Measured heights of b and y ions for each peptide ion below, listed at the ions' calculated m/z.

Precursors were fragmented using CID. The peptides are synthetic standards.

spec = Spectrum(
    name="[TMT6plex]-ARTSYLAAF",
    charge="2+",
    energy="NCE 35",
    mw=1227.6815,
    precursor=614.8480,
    mz=[532.309, 496.790, 461.271, 992.573, 921.536, 1063.610, 237.123, 404.729, 808.451],
    intensity=[100, 75, 21, 16, 9, 6, 4, 4, 3],
    ann=["b8(2+)", "b7(2+)", "b6(2+)", "b7", "b6", "b8", "y2", "b5(2+)", "b5"]
)

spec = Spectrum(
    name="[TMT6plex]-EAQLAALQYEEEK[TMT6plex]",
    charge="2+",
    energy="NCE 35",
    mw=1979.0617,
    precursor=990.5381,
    mz=[926.467, 1054.525, 742.430, 813.467, 1238.647, 1309.684, 671.393, 558.308, 1167.609, 1422.768, 634.361, 1604.801, 1621.864, 376.276, 763.404, 1346.715, 505.318, 1217.673, 359.213, 430.250, 1475.758, 1550.826],
    intensity=[100, 68, 67, 65, 60, 58, 55, 52, 49, 33, 24, 21, 21, 20, 18, 18, 17, 17, 16, 16, 15, 11],
    ann=["y5", "y6", "b5", "b6", "y8", "y9", "b4", "b3", "y7", "y10", "y3", "b12", "y12", "y1", "y4", "b10", "y2", "b9", "b1", "b2", "b11", "y11"]
)

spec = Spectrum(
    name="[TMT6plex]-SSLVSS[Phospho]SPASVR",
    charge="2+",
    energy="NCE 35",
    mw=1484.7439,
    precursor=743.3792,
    mz=[703.419, 616.387, 529.309, 517.318, 783.340, 317.202, 404.234, 870.417, 1311.640, 432.257, 969.440, 274.187, 361.219, 1169.556, 1054.502, 1082.524, 1125.539, 485.224, 541.766, 957.449, 1212.571],
    intensity=[100, 90, 27, 18, 7, 6, 6, 6, 5, 4, 4, 3, 3, 3, 2, 2, 2, 1, 1, 1, 1],
    ann=["b5", "b4", "y5", "b3", "y7", "b1", "b2", "b6", "b11", "y4", "y9", "y2", "y3", "y11", "b8", "y10", "b9", "y9(2+)", "y10(2+)", "b7", "b10"]
)

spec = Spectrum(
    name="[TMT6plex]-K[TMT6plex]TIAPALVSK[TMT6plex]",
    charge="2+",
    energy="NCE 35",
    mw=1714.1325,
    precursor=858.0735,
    mz=[843.550, 872.597, 801.560, 1128.719, 463.308, 587.428, 914.587, 1252.839, 688.476, 376.276, 1153.771, 1027.671, 562.376, 1339.871, 577.389, 1040.687, 675.460, 520.847, 670.439, 746.497, 626.923, 969.650],
    intensity=[100, 64, 59, 54, 51, 50, 50, 40, 30, 26, 26, 22, 20, 18, 17, 15, 14, 11, 9, 8, 6, 2],
    ann=["y6", "b4", "b3", "y9", "y2", "b1", "y7", "b8", "b2", "y1", "b7", "y8", "y3", "b9", "b7(2+)", "b6", "y4", "b6(2+)", "b9(2+)", "y5", "b8(2+)", "b5"]
)

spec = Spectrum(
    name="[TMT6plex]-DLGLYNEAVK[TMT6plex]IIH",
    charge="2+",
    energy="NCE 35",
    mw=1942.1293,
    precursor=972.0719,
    mz=[894.537, 837.995, 781.453, 838.571, 628.387, 909.608, 1204.641, 739.503, 791.450, 1034.536, 1105.573, 345.197, 515.303, 905.493, 1152.694, 1315.757, 1788.067, 458.281, 1038.651, 1485.863, 1598.947, 799.977, 1561.899, 1674.983, 1428.841],
    intensity=[100, 58, 36, 31, 7, 7, 7, 6, 6, 6, 6, 5, 5, 5, 5, 5, 4, 3, 3, 3, 3, 2, 2, 2, 1],
    ann=["b12(2+)", "b11(2+)", "b10(2+)", "y5", "b4", "y6", "b9", "y4", "b5", "b7", "b8", "b1", "b3", "b6", "y8", "y9", "b12", "b2", "y7", "y11", "y12", "y12(2+)", "b10", "b11", "y10"]
)

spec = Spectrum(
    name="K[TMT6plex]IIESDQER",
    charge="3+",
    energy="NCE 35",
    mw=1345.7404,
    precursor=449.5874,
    mz=[471.349, 438.707, 357.242, 634.279, 432.220, 763.322, 292.720, 382.164, 584.433, 400.758, 522.300, 547.247, 317.643, 586.822, 175.119, 304.162, 713.476, 458.271, 495.249, 236.178, 274.127, 876.406],
    intensity=[100, 87, 57, 39, 36, 36, 32, 29, 29, 28, 15, 14, 13, 12, 10, 8, 5, 4, 3, 2, 2, 2],
    ann=["b2", "y7(2+)", "b4(2+)", "y5", "y3", "y6", "b3(2+)", "y6(2+)", "b3", "b5(2+)", "b7(2+)", "y4", "y5(2+)", "b8(2+)", "y1", "y2", "b4", "b6(2+)", "y8(2+)", "b2(2+)", "y4(2+)", "y7"]
)

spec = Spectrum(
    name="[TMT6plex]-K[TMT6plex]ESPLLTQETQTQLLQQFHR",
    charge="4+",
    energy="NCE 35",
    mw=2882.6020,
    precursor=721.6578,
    mz=[700.376, 742.940, 793.464, 614.389, 678.419, 828.448, 563.865, 694.376, 587.428, 857.493, 903.837, 941.532, 1028.588, 507.323, 972.046, 715.363, 459.246, 908.017, 1084.577, 230.127, 358.739, 662.025, 1069.590, 1085.130, 312.178, 585.823, 586.636, 649.852, 803.503, 879.450, 1170.638, 1286.723, 402.255, 1149.098, 433.570, 471.269, 535.299, 624.331, 766.401, 935.992, 1041.061, 1213.189, 294.156, 1013.640, 1126.724, 1298.696],
    intensity=[100, 79, 55, 48, 48, 48, 45, 45, 36, 36, 30, 27, 27, 24, 24, 21, 18, 18, 18, 15, 15, 15, 15, 15, 12, 12, 12, 12, 12, 12, 12, 12, 9, 9, 6, 6, 6, 6, 6, 6, 6, 6, 3, 3, 3, 3],
    ann=["y11(2+)", "b9(2+)", "b10(2+)", "b7(2+)", "b8(2+)", "y6", "b6(2+)", "y17(3+)", "b1", "b11(2+)", "b19(3+)", "y7", "b14(2+)", "b5(2+)", "b13(2+)", "y5", "y3", "b12(2+)", "y18(2+)", "y3(2+)", "b2(2+)", "y16(3+)", "y8", "b15(2+)", "y2", "y9(2+)", "y14(3+)", "y10(2+)", "b3", "y14(2+)", "y9", "b18(2+)", "b3(2+)", "y19(2+)", "y10(3+)", "y7(2+)", "y8(2+)", "y15(3+)", "y19(3+)", "y15(2+)", "y17(2+)", "b17(2+)", "y4(2+)", "b5", "b6", "y10"]
)

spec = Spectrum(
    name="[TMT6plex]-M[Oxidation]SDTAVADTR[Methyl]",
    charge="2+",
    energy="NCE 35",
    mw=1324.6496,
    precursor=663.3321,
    mz=[290.182, 1036.482, 747.400, 579.265, 949.458, 850.418, 751.349, 862.427, 921.455, 377.206, 646.352, 1137.530, 575.315],
    intensity=[100, 98, 24, 13, 6, 5, 4, 3, 3, 2, 2, 2, 1],
    ann=["y2", "b8", "y7", "b3", "y9", "b6", "b5", "y8", "b7", "b1", "y6", "b9", "y5"]
)

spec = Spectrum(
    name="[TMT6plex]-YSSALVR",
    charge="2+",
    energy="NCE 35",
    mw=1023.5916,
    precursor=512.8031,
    mz=[751.419, 850.487, 638.335, 175.119, 632.373, 229.658, 393.234, 480.266, 545.341, 567.298, 458.309, 274.187, 387.271],
    intensity=[100, 51, 48, 31, 30, 20, 13, 12, 7, 7, 5, 2, 2],
    ann=["b5", "b6", "b4", "y1", "y6", "y4(2+)", "b1", "b2", "y5", "b3", "y4", "y2", "y3"]
)

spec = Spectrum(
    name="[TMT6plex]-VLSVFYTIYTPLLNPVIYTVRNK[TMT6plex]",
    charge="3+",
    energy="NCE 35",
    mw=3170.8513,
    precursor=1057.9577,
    mz=[1039.603, 929.062, 1010.593, 878.538, 1318.804, 1422.317, 376.276, 775.492, 1117.659, 1272.725, 1365.775, 1432.847, 1659.016, 628.423, 938.555, 1416.798, 442.323, 490.319, 773.469, 846.536, 1009.599, 1152.687, 1199.191, 1315.750, 1341.777, 1398.799, 329.239, 529.355, 745.488, 830.011, 1067.135, 1122.683, 1221.752, 1322.259, 1545.931, 1740.019, 1756.068, 505.303, 611.379, 659.906, 1626.934],
    intensity=[100, 19, 15, 12, 8, 8, 7, 7, 7, 7, 7, 7, 7, 6, 6, 6, 4, 4, 4, 4, 4, 4, 4, 4, 4, 4, 3, 3, 3, 3, 3, 3, 3, 3, 3, 3, 3, 1, 1, 1, 1],
    ann=["b7", "y14(2+)", "y15(2+)", "y13(2+)", "y9", "y22(2+)", "y1", "b5", "y17(2+)", "y19(2+)", "y21(2+)", "y10", "y12", "b4", "b6", "b10", "b2", "y2", "y11(2+)", "y5", "y6", "b8", "y18(2+)", "b9", "b21(2+)", "b22(2+)", "b1", "b3", "y4", "y12(2+)", "y16(2+)", "y7", "y8", "y20(2+)", "y11", "b13", "y13", "y6(2+)", "y8(2+)", "y9(2+)", "b12"]
)